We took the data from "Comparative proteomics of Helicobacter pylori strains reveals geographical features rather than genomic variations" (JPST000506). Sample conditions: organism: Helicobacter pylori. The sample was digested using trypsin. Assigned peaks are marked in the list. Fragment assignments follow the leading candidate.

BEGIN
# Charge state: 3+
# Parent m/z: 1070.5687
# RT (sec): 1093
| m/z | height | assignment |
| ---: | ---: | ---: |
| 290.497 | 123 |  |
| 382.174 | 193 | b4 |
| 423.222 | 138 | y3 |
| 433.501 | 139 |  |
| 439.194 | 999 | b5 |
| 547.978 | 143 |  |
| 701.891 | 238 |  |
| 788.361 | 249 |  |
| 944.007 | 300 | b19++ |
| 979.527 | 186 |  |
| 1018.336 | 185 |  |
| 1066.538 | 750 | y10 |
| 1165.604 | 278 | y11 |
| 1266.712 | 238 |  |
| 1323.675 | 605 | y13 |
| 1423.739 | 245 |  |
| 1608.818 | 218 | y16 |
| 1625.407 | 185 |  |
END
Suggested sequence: (-17.03)-QVNGGLKPVFALGHSLGEVSAVSLSGALDFEK
Chance of being right: 0.90
Calculated monoisotopic mass: 3208.6768 Da | Precursor error: +2.3 ppm | Bonds covered: 7 of 31 | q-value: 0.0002 | Observed mass: 3208.684 Da | Stretches of unproven order: Q1-G4, L6-L16, G17-V19, S20-A21, S23-D29, F30-K32